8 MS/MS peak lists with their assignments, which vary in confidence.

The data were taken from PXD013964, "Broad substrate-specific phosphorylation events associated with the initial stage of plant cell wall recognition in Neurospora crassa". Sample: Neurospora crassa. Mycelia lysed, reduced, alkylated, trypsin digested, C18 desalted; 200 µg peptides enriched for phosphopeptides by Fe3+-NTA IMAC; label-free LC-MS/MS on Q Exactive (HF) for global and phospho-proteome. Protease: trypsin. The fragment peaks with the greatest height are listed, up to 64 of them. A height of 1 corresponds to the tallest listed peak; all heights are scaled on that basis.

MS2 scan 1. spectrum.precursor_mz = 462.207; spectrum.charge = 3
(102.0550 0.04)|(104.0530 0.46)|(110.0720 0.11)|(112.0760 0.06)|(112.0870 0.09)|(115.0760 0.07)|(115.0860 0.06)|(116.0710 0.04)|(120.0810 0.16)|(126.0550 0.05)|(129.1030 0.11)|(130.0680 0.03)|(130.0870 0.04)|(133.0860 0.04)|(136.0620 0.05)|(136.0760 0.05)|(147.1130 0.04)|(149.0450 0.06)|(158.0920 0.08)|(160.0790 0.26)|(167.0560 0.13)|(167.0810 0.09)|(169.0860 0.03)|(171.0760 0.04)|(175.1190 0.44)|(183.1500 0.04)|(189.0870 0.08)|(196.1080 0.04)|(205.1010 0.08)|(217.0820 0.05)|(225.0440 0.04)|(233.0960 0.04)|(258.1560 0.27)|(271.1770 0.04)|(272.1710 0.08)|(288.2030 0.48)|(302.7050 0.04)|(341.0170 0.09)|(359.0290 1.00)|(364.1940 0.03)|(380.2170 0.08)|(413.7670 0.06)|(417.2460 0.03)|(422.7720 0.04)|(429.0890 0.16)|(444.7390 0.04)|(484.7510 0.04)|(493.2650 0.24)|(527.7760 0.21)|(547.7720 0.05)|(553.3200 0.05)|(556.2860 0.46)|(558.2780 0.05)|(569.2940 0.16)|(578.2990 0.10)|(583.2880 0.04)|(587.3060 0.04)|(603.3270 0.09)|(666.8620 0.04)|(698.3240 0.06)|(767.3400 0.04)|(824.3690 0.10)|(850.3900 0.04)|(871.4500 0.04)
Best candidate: MTS[Phospho]PERWEIR
Certainty: 0.99
Chemical formula: C56H90N17O20PS
Theoretical neutral mass: 1383.6006 Da
Species: Neurospora crassa
Ion assignments:
y1 +R	175.1190
y2 +I	288.2030
y3 +E	417.2460
y4 +W	603.3270
y5^2+ +R	380.2170
y6^2+ +E	444.7390
y7^2+ +P	493.2650
b2 +MT	233.0960
y1-NH3	158.0920
y2-NH3	271.1770
y6-NH3	871.4500
y7-NH3^2+	484.7510
y8-H3PO4^2+	527.7760
y9-H3PO4^2+	578.2990
a2	205.1010
int PERWE	698.3240
imm. E	102.0550
imm. M	104.0530
imm. R-NH3	112.0870

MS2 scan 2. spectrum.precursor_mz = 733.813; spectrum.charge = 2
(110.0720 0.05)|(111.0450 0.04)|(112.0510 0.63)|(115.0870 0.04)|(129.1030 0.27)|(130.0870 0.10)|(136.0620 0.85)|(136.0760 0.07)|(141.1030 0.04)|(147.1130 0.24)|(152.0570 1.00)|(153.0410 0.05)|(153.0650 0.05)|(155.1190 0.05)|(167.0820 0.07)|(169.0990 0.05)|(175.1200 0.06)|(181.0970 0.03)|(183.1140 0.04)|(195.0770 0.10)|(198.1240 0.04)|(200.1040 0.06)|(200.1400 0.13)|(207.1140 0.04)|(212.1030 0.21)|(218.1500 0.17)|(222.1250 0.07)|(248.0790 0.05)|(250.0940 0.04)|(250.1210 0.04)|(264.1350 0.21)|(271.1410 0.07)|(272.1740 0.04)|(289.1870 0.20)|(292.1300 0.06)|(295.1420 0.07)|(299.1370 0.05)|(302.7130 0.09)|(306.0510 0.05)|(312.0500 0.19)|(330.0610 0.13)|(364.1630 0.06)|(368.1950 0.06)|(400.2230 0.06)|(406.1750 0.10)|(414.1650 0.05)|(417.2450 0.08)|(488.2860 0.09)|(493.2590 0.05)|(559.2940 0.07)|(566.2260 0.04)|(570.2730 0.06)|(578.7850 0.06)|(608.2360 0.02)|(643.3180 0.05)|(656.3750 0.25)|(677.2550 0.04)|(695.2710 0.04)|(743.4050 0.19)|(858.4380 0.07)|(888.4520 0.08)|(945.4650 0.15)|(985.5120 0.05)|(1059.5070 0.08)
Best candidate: [Acetyl]-ST[Phospho]PNSDSPAAQAAK
Certainty: 0.80
Other possibilities: [Acetyl]-S[Phospho]TPNSDSPAAQAAK, probability 0.20
The site of the modification is ambiguous.
Species: Neurospora crassa
Ion assignments (top candidate):
y1 +K	147.1130
y2 +A	218.1500
y3 +A	289.1870
y4 +Q	417.2450
y5 +A	488.2860
y7 +PA	656.3750
y8 +S	743.4050
y9 +D	858.4380
y10 +S	945.4650
y11 +N	1059.5070
y12^2+ +P	578.7850
y1-H2O	129.1030
y1-NH3	130.0870
y2-H2O	200.1400
y4-NH3	400.2230
y12-NH3^2+	570.2730
int AAQ	271.1410
int PNS	299.1370
int PAAQ	368.1950
int PNSD	414.1650

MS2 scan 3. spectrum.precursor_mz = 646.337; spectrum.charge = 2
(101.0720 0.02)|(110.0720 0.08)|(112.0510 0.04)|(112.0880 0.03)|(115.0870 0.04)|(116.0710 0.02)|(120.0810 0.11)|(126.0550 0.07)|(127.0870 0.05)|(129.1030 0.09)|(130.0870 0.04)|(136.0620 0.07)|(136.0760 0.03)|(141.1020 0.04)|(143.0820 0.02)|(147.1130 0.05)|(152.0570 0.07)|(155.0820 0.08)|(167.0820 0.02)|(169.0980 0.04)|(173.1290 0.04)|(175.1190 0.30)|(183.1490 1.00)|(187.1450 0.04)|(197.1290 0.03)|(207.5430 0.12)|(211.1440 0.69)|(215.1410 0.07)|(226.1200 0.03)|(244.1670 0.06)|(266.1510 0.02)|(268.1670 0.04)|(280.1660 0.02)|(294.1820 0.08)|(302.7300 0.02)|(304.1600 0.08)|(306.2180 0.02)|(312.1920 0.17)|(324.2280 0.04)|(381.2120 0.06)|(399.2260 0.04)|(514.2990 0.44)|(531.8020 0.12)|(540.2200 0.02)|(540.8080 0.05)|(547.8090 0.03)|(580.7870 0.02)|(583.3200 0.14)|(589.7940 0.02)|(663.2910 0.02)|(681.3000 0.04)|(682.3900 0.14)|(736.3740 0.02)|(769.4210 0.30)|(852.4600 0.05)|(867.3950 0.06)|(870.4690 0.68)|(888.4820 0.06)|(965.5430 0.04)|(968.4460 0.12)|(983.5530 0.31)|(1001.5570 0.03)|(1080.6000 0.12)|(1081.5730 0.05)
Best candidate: IPLTSVS[Phospho]PIER
Certainty: 0.99
Chemical formula: C54H95N14O20P
Theoretical neutral mass: 1290.6585 Da
Species: Neurospora crassa
Ion assignments:
y1 +R	175.1190
y2 +E	304.1600
y4 +PI	514.2990
y5 +S[Phospho]	681.3000
y7 +SV	867.3950
y8 +T	968.4460
y10^2+ +PL	589.7940
b2 +IP	211.1440
b3 +L	324.2280
y5-H3PO4	583.3200
y5-H2O	663.2910
y6-H3PO4	682.3900
y7-H3PO4	769.4210
y8-H3PO4	870.4690
y9-H3PO4	983.5530
y10-H3PO4	1080.6000
y10-H3PO4^2+	540.8080
y10-H2O^2+	580.7870
b3-H2O	306.2180
a2	183.1490
int LT-CO	187.1450
int LT-H2O	197.1290
int LT	215.1410
int PLT-H2O	294.1820
int PLT	312.1920
int PLTS	399.2260
imm. R-NH3	112.0880

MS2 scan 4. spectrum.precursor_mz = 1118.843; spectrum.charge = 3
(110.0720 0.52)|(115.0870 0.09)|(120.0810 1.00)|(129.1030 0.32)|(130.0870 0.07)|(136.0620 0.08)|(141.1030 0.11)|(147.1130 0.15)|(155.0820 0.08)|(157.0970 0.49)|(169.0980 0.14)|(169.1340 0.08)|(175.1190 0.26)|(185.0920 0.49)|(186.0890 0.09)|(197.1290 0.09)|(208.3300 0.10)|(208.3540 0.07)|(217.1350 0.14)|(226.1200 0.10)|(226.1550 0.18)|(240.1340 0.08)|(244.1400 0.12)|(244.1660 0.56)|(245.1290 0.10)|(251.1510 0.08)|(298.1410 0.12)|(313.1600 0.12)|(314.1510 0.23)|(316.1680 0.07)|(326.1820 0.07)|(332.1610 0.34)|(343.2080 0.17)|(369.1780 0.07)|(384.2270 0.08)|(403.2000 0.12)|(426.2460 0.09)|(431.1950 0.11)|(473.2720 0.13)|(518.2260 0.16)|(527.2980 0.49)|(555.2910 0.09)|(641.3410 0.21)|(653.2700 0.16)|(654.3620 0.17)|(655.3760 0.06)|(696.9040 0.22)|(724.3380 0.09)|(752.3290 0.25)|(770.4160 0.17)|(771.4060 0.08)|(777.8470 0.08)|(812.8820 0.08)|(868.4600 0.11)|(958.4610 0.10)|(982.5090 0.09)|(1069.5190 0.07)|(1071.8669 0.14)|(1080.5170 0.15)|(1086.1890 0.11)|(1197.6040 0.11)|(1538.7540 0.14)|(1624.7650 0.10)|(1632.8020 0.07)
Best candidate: RSS[Phospho]LEVPEEAGSAISHPADGNSNGAAPAEAGTPK
Certainty: 0.75
Other possibilities: RS[Phospho]SLEVPEEAGSAISHPADGNSNGAAPAEAGTPK, probability 0.15
The site of the modification is ambiguous.
Species: Neurospora crassa
Ion assignments (top candidate):
y1 +K	147.1130
y2 +P	244.1660
y5 +AGT	473.2720
y8 +PAE	770.4160
y18	1624.7650
y18^2+	812.8820
b2 +RS	244.1400
b5 +S[Phospho]LE	653.2700
b6 +V	752.3290
y1-H2O	129.1030
y1-NH3	130.0870
y2-H2O	226.1550
y4-H2O	384.2270
b3-H3PO4	313.1600
b4-H3PO4	426.2460
b5-H3PO4	555.2910
b6-H3PO4	654.3620
b10-H3PO4	1080.5170
b16-H3PO4	1632.8020
b19-H3PO4^2+	958.4610
a6	724.3380
precursor-H3PO4^3+	1086.1890
int AAP	240.1340
int PAE	298.1410
int APAE	369.1780
imm. H	110.0720

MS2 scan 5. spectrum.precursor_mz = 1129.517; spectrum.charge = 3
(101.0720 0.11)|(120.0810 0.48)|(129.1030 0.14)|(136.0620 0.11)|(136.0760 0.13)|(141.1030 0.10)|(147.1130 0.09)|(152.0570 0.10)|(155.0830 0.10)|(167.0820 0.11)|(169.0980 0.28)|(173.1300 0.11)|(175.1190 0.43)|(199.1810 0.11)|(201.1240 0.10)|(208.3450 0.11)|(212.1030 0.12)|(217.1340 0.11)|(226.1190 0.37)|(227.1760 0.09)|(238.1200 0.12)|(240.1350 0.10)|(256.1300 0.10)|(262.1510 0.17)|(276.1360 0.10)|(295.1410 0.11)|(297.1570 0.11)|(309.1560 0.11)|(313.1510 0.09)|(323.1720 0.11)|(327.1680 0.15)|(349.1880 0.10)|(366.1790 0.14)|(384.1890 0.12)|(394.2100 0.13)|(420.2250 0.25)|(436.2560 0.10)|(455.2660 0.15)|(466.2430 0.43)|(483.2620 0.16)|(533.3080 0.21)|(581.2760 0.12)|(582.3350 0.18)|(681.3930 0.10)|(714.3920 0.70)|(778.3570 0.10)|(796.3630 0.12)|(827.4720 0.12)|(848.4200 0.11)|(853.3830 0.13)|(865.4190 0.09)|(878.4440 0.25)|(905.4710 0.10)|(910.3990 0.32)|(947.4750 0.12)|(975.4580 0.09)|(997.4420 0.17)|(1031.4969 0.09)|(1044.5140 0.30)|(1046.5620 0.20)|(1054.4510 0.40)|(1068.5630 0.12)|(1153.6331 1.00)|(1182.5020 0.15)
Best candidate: ILGGGGLYSVS[Phospho]PTGSAVSLSSSFQGSGGGGSEGFSR
Certainty: 0.35
Other possibilities: ILGGGGLYS[Phospho]VSPTGSAVSLSSSFQGSGGGGSEGFSR, probability 0.20; ILGGGGLYSVSPTGSAVSLSS[Phospho]SFQGSGGGGSEGFSR, probability 0.10; ILGGGGLYSVSPTGSAVSLSSS[Phospho]FQGSGGGGSEGFSR, probability 0.10
The site of the modification is ambiguous.
Ion assignments (top candidate):
y1 +R	175.1190
y2 +S	262.1510
y4 +GF	466.2430
y8	796.3630
y9 +G	853.3830
y10 +G	910.3990
y11 +S	997.4420
y12 +G	1054.4510
y13 +Q	1182.5020
b2 +IL	227.1760
b6	455.2660
y8-H2O	778.3570
a2	199.1810
int PTG-H2O	238.1200
int PTG	256.1300
imm. Q	101.0720
imm. F	120.0810
imm. Y	136.0760

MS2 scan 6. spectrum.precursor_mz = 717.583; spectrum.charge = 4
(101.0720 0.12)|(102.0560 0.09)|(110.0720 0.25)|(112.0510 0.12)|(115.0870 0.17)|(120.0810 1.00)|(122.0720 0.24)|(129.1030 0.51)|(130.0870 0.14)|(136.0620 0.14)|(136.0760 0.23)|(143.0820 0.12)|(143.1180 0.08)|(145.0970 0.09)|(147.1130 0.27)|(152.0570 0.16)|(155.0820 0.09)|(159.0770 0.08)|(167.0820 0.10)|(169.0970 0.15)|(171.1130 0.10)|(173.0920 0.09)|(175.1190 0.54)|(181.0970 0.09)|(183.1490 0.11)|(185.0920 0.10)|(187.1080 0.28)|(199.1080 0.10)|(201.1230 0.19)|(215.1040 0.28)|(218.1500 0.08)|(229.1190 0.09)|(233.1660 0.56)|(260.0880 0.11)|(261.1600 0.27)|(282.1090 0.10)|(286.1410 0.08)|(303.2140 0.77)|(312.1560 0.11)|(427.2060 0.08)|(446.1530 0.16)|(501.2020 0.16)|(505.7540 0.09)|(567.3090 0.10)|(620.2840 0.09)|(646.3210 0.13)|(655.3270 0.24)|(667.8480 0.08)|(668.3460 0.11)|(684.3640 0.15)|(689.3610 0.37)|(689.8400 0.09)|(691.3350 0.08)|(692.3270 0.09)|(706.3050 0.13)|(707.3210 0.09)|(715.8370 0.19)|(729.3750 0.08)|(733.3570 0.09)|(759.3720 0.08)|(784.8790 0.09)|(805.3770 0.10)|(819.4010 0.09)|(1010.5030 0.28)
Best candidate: IFSGDADVVDLTASS[Phospho]PTTPSHPSSDKR
Certainty: 0.75
Other possibilities: IFSGDADVVDLTASSPTT[Phospho]PSHPSSDKR, probability 0.05
The site of the modification is ambiguous.
Species: Neurospora crassa
Ion assignments (top candidate):
y1 +R	175.1190
y2 +K	303.2140
y4^3+ +SD	169.0970
y6 +PS	689.3610
y9 +PSH	1010.5030
y9^2+	505.7540
y12^2+ +PTT	655.3270
b2 +IF	261.1600
b7	706.3050
b8 +V	805.3770
y12-H2O^2+	646.3210
y13-H3PO4^2+	689.8400
y14-H3PO4^2+	733.3570
y16-H3PO4^2+	819.4010
a2	233.1660
int TA-CO	145.0970
int TA-H2O	155.0820
int AS	159.0770
int PS-H2O	167.0820
int PT-CO	171.1130
int TA	173.0920
int PT-H2O	181.0970
int PS	185.0920
int DV-CO	187.1080
int PT	199.1080
int DL-CO	201.1230
int DV	215.1040
int DL	229.1190
int SGD	260.0880
int ADV	286.1410
imm. H	110.0720
imm. F	120.0810

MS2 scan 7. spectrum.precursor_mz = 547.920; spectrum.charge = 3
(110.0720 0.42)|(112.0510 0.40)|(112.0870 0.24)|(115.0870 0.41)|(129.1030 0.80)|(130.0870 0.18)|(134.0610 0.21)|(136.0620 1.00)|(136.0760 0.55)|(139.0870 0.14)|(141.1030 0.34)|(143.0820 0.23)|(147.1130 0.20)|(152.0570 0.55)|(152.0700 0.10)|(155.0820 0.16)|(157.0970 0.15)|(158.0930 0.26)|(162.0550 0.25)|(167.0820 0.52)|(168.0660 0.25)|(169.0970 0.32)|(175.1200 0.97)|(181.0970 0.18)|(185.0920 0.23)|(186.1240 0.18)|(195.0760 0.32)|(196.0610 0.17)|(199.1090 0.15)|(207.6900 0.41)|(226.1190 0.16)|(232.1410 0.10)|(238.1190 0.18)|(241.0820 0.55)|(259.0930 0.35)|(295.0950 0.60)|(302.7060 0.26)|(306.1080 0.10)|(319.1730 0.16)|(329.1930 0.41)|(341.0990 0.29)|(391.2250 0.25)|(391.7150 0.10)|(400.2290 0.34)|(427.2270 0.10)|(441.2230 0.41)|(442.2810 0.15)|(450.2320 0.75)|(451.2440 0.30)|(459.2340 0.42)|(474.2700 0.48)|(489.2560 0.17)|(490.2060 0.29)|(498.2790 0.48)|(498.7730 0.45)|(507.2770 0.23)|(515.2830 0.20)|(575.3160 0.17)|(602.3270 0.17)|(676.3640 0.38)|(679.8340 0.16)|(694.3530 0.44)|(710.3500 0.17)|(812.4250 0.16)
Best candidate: APS[Phospho]VAGSNTTTTPTTR
Certainty: 0.35
Other possibilities: APSVAGSNT[Phospho]TTTPTTR, probability 0.20; APSVAGS[Phospho]NTTTTPTTR, probability 0.20; APSVAGSNTT[Phospho]TTPTTR, probability 0.15
The site of the modification is ambiguous.
Species: Neurospora crassa
Ion assignments (top candidate):
y1 +R	175.1200
y4 +PTT	474.2700
y5 +T	575.3160
y6 +T	676.3640
b2 +AP	169.0970
y1-NH3	158.0930
b3-H3PO4	238.1190
a2	141.1030
imm. R-NH3	112.0870

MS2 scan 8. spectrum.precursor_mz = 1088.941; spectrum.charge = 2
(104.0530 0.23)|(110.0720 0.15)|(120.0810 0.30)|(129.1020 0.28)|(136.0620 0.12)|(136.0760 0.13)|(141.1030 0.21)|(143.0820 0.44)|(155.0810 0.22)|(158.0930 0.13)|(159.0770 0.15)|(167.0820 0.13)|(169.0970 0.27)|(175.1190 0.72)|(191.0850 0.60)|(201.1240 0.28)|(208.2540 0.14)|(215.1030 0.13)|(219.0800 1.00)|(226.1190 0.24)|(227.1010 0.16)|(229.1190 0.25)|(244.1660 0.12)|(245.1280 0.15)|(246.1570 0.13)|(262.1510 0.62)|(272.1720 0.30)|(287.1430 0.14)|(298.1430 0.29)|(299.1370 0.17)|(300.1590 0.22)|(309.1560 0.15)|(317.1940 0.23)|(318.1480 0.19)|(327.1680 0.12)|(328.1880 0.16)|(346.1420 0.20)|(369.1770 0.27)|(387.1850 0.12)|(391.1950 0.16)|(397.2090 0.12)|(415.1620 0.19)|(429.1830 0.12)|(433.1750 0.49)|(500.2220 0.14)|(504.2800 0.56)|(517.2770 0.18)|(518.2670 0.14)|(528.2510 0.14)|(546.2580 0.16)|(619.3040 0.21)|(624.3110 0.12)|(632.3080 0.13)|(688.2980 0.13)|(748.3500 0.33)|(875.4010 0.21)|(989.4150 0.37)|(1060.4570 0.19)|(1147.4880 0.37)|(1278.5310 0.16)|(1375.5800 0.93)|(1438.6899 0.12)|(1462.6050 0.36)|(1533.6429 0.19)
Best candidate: SMVDLASPMSAGS[Phospho]DEDLESR
Certainty: 0.99
Chemical formula: C83H138N23O39PS2
Theoretical neutral mass: 2175.8701 Da
Species: Neurospora crassa
Ion assignments:
y1 +R	175.1190
y2 +S	262.1510
y3 +E	391.1950
y4 +L	504.2800
y5 +D	619.3040
y6 +E	748.3500
b2 +SM	219.0800
b3 +V	318.1480
b4 +D	433.1750
b5 +L	546.2580
y1-NH3	158.0930
y9-H3PO4	989.4150
y10-H3PO4	1060.4570
y11-H3PO4	1147.4880
y12-H3PO4	1278.5310
y13-H3PO4	1375.5800
y13-H3PO4^2+	688.2980
y14-H3PO4	1462.6050
y15-H3PO4	1533.6429
b4-H2O	415.1620
b5-H2O	528.2510
a2	191.0850
a5	518.2670
int AS	159.0770
int DL-CO	201.1240
int VD	215.1030
int DL	229.1190
int VDL	328.1880
int MVD	346.1420
int DLAS	387.1850
imm. M	104.0530